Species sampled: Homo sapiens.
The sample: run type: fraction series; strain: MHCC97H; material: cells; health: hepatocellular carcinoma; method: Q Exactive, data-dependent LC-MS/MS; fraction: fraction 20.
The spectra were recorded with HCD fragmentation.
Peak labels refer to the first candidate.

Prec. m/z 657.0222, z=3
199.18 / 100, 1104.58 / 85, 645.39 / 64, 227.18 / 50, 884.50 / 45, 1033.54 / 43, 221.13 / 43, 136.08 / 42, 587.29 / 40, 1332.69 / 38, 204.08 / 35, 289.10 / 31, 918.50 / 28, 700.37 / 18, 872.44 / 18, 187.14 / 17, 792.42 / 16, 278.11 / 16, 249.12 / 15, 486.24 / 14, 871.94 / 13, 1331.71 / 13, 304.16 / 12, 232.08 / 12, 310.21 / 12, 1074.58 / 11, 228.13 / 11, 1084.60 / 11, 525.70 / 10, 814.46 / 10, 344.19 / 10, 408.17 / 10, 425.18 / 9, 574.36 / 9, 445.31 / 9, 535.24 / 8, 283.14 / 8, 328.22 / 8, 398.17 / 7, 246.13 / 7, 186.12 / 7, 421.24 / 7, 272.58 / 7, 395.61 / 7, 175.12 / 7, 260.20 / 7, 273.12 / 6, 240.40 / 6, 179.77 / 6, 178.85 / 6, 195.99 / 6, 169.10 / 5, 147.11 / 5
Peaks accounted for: imm Y 136.08, y2-H2O 186.12, a2 199.18, internal TF-CO 221.13, b2 227.18, internal NL 228.13, internal TF 249.12, internal YN 278.11, b3-H2O 310.21, b3 328.22, internal FYN 425.18, y4 445.31, y5 574.36, y6 645.39, y15(2+) 871.94, y8 918.50, y9 1033.54, y10 1104.58, y12 1331.71
Match: LLTFYNLADC[Carbamidomethyl]IAEKLKG [0.99]
Chemical formula: C90H145N21O26S | Calculated monoisotopic mass: 1968.0390 Da | Mass error: +2.9 ppm | From protein: HEAT repeat-containing protein 1 (HEATR1, Q9H583) | Protein positions: 1933-1949 | Observed mass: 1968.045 Da